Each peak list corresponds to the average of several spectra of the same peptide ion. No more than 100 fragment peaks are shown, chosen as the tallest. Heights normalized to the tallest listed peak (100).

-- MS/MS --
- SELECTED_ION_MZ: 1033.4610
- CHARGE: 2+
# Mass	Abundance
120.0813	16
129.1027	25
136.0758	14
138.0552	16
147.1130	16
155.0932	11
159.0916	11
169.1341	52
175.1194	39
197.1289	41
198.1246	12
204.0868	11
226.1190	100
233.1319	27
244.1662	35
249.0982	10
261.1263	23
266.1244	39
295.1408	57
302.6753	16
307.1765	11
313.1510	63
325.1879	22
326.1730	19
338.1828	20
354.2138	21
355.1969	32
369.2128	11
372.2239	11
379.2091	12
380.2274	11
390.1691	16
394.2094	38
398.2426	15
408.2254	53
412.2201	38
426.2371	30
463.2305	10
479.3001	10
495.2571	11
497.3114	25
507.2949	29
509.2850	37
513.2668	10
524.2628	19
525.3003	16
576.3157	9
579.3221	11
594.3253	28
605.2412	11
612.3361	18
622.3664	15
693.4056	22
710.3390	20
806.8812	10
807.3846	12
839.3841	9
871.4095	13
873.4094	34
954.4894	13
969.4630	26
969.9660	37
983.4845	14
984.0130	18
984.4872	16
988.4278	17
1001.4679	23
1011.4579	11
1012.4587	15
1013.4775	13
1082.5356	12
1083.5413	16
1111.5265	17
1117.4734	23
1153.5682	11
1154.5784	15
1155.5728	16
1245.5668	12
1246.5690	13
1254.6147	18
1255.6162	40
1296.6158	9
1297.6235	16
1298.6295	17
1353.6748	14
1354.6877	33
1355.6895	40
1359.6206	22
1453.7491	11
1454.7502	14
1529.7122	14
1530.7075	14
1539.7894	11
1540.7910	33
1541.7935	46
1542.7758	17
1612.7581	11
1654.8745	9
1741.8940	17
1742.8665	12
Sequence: M(+15.99)LEM(+15.99)GLNKEDYWWYR
Estimated confidence: strong
PTMs: oxidation on M1 and oxidation on M4 | Molecular formula: C94H132N22O27S2 | Calculated mass: 2064.9074 Da | Explained intensity: 20% | Cleavages seen: 12 of 14 | Protein: Asparagine--tRNA ligase (asnS, P0A8M0) | Location: 407-421 | Residues the ladder does not order: M1-L2, G5-L6
Peak labels: 136.0758 [immonium Y] | 159.0916 [immonium W] | 175.1194 [y1] | 197.1289 [b2-CH4SO] | 233.1319 [a2] | 261.1263 [b2] | 326.1730 [b3-CH4SO] | 338.1828 [y2] | 390.1691 [b3] | 524.2628 [y3] | 710.3390 [y4] | 873.4094 [y5] | 988.4278 [y6] | 1001.4679 [p-CH4SO^2] | 1117.4734 [y7] | 1245.5668 [y8] | 1246.5690 [y8+i] | 1359.6206 [y9] | 1529.7122 [y11] | 1530.7075 [y11+i] | 1612.7581 [y12-CH4SO]

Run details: Organism of origin: Escherichia coli. Frag. method: HCD.